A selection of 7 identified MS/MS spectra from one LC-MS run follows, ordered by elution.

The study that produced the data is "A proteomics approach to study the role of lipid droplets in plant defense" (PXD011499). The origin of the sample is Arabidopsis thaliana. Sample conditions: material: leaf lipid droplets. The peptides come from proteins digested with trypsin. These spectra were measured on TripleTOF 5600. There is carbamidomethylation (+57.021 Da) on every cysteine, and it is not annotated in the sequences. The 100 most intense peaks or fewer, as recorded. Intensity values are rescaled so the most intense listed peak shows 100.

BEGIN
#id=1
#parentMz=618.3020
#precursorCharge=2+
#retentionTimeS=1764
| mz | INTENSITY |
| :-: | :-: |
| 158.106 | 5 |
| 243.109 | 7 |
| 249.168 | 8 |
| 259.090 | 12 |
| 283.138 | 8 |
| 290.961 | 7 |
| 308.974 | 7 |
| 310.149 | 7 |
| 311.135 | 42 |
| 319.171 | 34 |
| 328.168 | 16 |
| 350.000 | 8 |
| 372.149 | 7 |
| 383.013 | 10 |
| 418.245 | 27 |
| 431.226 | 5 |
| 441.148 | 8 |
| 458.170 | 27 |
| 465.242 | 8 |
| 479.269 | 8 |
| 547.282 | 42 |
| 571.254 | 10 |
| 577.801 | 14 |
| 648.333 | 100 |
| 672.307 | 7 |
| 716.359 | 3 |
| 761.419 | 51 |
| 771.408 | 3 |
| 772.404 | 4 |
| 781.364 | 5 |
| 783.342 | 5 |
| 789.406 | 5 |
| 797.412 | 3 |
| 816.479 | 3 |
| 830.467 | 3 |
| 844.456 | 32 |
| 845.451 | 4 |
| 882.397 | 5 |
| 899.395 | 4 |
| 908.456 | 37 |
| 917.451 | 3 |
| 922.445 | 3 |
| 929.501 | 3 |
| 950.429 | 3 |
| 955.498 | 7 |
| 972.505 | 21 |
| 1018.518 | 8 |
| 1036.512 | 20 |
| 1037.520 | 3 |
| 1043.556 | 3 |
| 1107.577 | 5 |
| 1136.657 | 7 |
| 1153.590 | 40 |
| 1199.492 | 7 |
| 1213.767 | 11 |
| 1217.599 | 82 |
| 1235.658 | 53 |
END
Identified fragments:
m/z 319.171: y3 +SGR
m/z 418.245: y4 +V
m/z 547.282: y5 +E
m/z 648.333: y6 +T
m/z 761.419: y7 +I
m/z 908.456: y8 +M[+15.9949]
m/z 1036.512: y9 +Q
m/z 328.168: b3 +QAQ
m/z 917.451: b8
m/z 844.456: y8-CH4SO
m/z 1018.518: y9-H2O
m/z 1043.556: y10-CH4SO
m/z 310.149: b3-H2O
m/z 311.135: b3-NH3
m/z 458.170: b4-NH3
m/z 571.254: b5-NH3
m/z 672.307: b6-NH3
m/z 1037.520: y9 isotope
Candidate sequences: {"QAQM[+15.9949]ITEVSGR": "confident, 99%"}
Cleavages seen: 7 of 10 | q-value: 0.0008

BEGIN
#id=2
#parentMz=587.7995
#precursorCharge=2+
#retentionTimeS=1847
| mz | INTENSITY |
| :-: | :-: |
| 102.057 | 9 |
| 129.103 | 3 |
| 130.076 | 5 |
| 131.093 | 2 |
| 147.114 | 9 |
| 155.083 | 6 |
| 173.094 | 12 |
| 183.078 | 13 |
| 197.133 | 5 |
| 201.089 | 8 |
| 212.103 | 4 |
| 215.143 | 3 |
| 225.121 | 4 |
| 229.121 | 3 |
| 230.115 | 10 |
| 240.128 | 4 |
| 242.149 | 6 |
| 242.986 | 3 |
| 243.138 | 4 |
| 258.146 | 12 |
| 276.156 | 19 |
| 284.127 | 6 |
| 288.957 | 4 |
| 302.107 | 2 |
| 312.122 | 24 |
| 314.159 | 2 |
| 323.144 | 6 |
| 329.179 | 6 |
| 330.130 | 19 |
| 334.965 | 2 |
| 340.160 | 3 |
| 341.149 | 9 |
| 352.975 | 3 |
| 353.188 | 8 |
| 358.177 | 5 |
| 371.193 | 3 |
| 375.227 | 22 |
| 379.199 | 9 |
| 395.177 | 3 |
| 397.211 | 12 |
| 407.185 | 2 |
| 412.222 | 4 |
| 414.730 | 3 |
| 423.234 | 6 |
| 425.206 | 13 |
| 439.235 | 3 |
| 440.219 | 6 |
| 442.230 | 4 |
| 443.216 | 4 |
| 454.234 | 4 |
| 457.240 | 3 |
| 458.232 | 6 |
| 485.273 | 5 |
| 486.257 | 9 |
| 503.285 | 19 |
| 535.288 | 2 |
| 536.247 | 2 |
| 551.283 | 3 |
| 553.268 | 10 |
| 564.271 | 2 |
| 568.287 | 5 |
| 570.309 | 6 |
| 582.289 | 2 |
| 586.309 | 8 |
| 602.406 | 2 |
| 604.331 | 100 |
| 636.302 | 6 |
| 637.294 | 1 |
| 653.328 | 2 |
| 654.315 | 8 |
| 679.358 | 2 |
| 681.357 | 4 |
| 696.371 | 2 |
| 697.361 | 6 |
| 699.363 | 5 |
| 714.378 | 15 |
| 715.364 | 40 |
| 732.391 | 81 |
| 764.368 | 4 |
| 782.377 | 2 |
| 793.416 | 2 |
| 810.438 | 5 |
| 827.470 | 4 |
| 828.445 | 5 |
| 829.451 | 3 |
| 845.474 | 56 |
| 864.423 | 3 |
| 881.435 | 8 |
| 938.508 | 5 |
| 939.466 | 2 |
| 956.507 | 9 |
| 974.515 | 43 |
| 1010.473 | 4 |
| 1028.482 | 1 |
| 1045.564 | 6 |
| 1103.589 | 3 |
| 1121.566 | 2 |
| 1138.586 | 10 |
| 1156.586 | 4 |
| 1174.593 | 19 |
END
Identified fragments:
m/z 147.114: y1 +K
m/z 276.156: y2 +E
m/z 375.227: y3 +V
m/z 503.285: y4 +Q
m/z 604.331: y5 +T
m/z 732.391: y6 +Q
m/z 845.474: y7 +L
m/z 423.234: y7++
m/z 974.515: y8 +E
m/z 1045.564: y9 +A
m/z 201.089: b2 +EA
m/z 330.130: b3 +E
m/z 443.216: b4 +L
m/z 1028.482: b9
m/z 129.103: y1-H2O
m/z 258.146: y2-H2O
m/z 485.273: y4-H2O
m/z 486.257: y4-NH3
m/z 714.378: y6-H2O
m/z 715.364: y6-NH3
m/z 827.470: y7-H2O
m/z 828.445: y7-NH3
m/z 414.730: y7-NH3++
m/z 956.507: y8-H2O
m/z 183.078: b2-H2O
m/z 312.122: b3-H2O
m/z 425.206: b4-H2O
m/z 553.268: b5-H2O
m/z 654.315: b6-H2O
m/z 782.377: b7-H2O
m/z 881.435: b8-H2O
m/z 1010.473: b9-H2O
m/z 102.057: a1
m/z 173.094: a2
m/z 1174.593: prec
m/z 212.103: internal-QT-H2O
m/z 229.121: internal-VE
m/z 230.115: internal-QT
m/z 242.149: internal-LQ
m/z 371.193: internal-ELQ
m/z 442.230: internal-AELQ
m/z 457.240: internal-QTQV
m/z 829.451: y7-NH3 isotope
Candidate sequences: {"EAELQTQVEK": "confident, 99%"}
Cleavages seen: 9 of 9 | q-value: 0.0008

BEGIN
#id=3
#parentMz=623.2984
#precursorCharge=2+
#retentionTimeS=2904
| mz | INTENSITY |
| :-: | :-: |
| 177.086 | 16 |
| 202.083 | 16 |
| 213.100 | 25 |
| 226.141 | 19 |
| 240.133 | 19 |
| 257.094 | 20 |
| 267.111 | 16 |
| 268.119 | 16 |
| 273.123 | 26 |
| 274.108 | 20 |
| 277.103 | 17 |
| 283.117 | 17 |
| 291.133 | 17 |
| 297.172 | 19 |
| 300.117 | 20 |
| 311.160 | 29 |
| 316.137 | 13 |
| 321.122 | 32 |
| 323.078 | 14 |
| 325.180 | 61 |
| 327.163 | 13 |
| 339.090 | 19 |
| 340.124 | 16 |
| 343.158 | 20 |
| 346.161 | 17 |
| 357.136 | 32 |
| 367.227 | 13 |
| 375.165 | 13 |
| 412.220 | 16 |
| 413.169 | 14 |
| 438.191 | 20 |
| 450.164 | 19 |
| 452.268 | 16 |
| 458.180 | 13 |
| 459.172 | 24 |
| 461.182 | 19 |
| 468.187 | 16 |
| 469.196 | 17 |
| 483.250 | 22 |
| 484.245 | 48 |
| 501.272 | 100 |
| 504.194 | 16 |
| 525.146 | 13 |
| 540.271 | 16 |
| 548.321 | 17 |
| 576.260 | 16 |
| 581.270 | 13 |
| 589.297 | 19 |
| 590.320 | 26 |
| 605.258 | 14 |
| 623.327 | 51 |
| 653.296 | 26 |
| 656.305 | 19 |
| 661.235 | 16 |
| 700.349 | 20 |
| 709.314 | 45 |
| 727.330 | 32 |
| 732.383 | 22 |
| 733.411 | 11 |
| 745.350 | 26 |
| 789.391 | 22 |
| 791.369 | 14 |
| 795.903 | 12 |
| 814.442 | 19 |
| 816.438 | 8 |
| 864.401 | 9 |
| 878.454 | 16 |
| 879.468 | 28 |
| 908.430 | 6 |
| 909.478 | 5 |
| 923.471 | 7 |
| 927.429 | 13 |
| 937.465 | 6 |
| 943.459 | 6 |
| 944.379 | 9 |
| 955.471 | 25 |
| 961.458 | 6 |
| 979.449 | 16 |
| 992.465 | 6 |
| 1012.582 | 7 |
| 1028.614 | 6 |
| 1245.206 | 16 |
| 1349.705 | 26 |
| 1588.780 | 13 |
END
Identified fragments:
m/z 177.086: y2 +SA
m/z 291.133: y3 +N
m/z 501.272: y5 +PL
m/z 274.108: b3 +EGS
m/z 504.194: b5 +TE
m/z 745.350: b8 +LGA
m/z 955.471: b10 +PL
m/z 273.123: y3-H2O
m/z 483.250: y5-H2O
m/z 484.245: y5-NH3
m/z 357.136: b4-H2O
m/z 656.305: b7-H2O
m/z 727.330: b8-H2O
m/z 937.465: b10-H2O
m/z 412.220: internal-PLNS
Candidate sequences: {"EGSTELGAPLNSA": "fairly confident, 90%"}
Cleavages seen: 5 of 12 | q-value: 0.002

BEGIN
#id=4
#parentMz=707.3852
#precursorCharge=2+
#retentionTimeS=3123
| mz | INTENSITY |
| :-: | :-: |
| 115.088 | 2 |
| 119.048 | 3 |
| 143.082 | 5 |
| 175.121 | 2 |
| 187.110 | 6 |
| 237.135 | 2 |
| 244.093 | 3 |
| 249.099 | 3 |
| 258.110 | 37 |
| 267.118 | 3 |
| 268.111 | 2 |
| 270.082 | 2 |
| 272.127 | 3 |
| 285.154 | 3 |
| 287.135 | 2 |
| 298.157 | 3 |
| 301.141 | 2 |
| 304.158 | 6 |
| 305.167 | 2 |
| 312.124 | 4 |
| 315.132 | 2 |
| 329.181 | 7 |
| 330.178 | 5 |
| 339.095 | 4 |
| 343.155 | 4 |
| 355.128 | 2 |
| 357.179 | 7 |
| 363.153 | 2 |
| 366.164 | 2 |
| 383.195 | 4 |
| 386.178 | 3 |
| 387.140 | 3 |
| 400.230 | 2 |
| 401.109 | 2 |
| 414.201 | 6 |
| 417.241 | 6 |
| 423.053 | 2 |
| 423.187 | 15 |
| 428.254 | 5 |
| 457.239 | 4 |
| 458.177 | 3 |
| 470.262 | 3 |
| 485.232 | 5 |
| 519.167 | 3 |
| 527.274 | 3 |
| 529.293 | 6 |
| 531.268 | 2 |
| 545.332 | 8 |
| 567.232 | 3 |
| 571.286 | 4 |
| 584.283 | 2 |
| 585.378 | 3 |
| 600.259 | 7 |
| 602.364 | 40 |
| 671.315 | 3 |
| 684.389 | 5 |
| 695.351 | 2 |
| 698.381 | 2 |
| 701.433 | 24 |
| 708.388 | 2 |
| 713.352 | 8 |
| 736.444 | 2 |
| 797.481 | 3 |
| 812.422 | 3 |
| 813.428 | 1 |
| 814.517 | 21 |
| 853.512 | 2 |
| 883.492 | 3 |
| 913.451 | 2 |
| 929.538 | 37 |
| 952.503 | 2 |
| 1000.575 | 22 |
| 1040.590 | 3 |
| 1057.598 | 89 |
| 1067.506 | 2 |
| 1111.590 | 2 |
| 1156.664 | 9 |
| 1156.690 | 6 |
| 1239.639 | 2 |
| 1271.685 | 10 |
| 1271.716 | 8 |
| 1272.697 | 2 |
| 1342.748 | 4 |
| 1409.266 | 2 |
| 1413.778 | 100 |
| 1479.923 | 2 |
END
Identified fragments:
m/z 175.121: y1 +R
m/z 304.158: y2 +E
m/z 417.241: y3 +I
m/z 545.332: y4 +K
m/z 602.364: y5 +G
m/z 701.433: y6 +V
m/z 814.517: y7 +L
m/z 929.538: y8 +D
m/z 1000.575: y9 +A
m/z 1057.598: y10 +G
m/z 1156.664: y11 +V
m/z 1271.685: y12 +D
m/z 1342.748: y13 +A
m/z 143.082: b2 +AA
m/z 258.110: b3 +D
m/z 357.179: b4 +V
m/z 414.201: b5 +G
m/z 485.232: b6 +A
m/z 600.259: b7 +D
m/z 713.352: b8 +L
m/z 812.422: b9 +V
m/z 1239.639: b13
m/z 287.135: y2-NH3
m/z 797.481: y7-NH3
m/z 1040.590: y10-NH3
m/z 115.088: a2
m/z 329.181: a4
m/z 457.239: a6
m/z 698.381: prec-H2O++
m/z 1413.778: prec
m/z 244.093: internal-GAD
m/z 813.428: b9 isotope
m/z 1272.697: y12 isotope
Candidate sequences: {"AADVGADLVGKIER": "confident, 99%"}
Cleavages seen: 13 of 13 | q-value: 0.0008

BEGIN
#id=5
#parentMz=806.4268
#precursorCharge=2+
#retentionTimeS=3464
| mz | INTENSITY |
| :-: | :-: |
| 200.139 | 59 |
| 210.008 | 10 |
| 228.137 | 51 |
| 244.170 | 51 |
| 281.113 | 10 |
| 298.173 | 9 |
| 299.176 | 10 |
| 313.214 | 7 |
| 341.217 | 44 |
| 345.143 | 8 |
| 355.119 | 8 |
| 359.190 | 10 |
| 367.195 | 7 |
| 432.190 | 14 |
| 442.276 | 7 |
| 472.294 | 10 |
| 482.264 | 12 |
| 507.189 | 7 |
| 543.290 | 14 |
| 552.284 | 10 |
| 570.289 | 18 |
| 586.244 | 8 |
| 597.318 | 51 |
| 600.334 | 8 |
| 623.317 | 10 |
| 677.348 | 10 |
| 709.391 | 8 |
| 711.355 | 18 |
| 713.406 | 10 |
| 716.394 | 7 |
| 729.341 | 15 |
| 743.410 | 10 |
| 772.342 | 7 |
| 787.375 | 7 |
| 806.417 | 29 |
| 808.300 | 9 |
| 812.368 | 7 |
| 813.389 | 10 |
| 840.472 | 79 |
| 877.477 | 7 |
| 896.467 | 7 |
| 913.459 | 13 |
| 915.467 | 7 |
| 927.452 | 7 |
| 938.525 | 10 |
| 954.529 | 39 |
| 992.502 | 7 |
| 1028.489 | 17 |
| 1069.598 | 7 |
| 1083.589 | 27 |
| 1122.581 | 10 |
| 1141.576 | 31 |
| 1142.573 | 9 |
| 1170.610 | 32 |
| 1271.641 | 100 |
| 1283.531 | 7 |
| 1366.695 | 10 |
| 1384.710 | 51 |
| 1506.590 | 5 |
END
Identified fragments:
m/z 244.170: y2 +PK
m/z 359.190: y3 +D
m/z 840.472: y8
m/z 954.529: y9 +N
m/z 1083.589: y10 +E
m/z 1170.610: y11 +S
m/z 1271.641: y12 +T
m/z 1384.710: y13 +I
m/z 228.137: b2 +NI
m/z 341.217: b3 +I
m/z 1366.695: y13-H2O
m/z 1122.581: b11-H2O
m/z 200.139: a2
m/z 298.173: internal-PSL
Candidate sequences: {"NIITSENPSLAIDPK": "confident, 99%"}
Cleavages seen: 8 of 14 | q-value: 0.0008

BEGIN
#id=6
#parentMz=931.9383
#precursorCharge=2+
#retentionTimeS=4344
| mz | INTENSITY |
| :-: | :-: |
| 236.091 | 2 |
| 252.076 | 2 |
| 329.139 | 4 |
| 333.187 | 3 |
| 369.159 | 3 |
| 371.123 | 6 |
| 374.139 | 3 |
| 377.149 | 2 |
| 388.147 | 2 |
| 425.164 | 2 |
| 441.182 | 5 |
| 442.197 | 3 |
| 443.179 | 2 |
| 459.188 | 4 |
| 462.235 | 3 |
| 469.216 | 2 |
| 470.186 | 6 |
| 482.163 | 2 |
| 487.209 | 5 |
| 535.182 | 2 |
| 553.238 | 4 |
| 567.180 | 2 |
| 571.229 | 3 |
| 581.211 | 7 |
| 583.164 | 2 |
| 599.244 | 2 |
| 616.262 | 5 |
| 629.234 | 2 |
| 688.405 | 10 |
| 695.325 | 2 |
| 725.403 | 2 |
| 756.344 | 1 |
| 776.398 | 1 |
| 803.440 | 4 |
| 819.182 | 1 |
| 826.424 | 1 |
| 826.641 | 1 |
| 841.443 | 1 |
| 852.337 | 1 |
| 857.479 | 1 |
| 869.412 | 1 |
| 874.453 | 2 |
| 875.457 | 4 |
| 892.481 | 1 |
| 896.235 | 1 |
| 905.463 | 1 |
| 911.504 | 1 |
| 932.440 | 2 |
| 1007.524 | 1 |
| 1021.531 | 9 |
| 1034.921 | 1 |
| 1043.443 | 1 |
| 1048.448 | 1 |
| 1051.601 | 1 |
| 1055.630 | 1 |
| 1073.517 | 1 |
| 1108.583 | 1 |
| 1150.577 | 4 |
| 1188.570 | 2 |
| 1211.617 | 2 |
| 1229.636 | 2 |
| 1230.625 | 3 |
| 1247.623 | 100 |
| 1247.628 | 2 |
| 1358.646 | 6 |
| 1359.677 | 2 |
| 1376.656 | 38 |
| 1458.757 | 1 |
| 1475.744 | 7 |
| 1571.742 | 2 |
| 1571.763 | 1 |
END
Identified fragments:
m/z 333.187: y3 +ASR
m/z 462.235: y4 +E
m/z 688.405: y6 +LL
m/z 803.440: y7 +D
m/z 874.453: y8 +A
m/z 1021.531: y9 +F
m/z 1150.577: y10 +E
m/z 1247.628: y11 +P
m/z 1376.656: y12 +E
m/z 1475.744: y13 +V
m/z 388.147: b4
m/z 487.209: b5 +V
m/z 616.262: b6 +E
m/z 1229.636: y11-H2O
m/z 1230.625: y11-NH3
m/z 1358.646: y12-H2O
m/z 1571.763: y14-H2O
m/z 371.123: b4-NH3
m/z 470.186: b5-NH3
m/z 599.244: b6-NH3
m/z 1043.443: b10-NH3
Candidate sequences: {"GTDNVEPEFADLLEASR": "confident, 99%"}
Cleavages seen: 10 of 16 | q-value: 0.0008

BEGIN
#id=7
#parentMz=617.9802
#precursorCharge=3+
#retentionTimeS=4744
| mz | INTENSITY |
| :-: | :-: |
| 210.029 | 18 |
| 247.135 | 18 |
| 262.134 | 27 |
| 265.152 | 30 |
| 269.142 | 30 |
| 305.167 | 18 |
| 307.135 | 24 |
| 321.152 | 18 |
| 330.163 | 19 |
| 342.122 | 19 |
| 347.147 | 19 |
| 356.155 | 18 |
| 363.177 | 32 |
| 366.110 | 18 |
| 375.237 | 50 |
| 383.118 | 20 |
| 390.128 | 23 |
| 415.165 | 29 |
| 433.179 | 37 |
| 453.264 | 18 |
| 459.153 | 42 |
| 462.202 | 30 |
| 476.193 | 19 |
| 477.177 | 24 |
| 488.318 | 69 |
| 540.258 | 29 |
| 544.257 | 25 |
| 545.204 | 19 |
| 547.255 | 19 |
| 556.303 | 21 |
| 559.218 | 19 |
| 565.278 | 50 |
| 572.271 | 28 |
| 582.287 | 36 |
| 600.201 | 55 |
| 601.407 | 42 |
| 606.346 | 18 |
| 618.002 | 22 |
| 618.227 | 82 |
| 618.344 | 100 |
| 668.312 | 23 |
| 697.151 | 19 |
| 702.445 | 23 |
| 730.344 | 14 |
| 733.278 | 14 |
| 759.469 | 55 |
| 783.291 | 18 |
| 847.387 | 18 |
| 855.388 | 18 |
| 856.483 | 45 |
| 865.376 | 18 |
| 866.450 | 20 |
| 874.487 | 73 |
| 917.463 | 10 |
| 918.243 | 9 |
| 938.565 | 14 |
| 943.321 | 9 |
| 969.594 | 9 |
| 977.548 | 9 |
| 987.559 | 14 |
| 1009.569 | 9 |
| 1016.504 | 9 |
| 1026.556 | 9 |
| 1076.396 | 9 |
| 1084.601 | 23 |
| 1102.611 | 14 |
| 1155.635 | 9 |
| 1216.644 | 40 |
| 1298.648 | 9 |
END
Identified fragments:
m/z 375.237: y3 +LSR
m/z 488.318: y4 +L
m/z 601.407: y5 +L
m/z 702.445: y6 +T
m/z 759.469: y7 +G
m/z 874.487: y8 +D
m/z 1102.611: y10 +DL
m/z 856.483: y8-H2O
m/z 1084.601: y10-H2O
m/z 1155.635: y11-H2O
m/z 390.128: b3-H2O
Candidate sequences: {"EYDSIAADLDGTLLLSR": "fairly confident, 90%"}
Cleavages seen: 7 of 16 | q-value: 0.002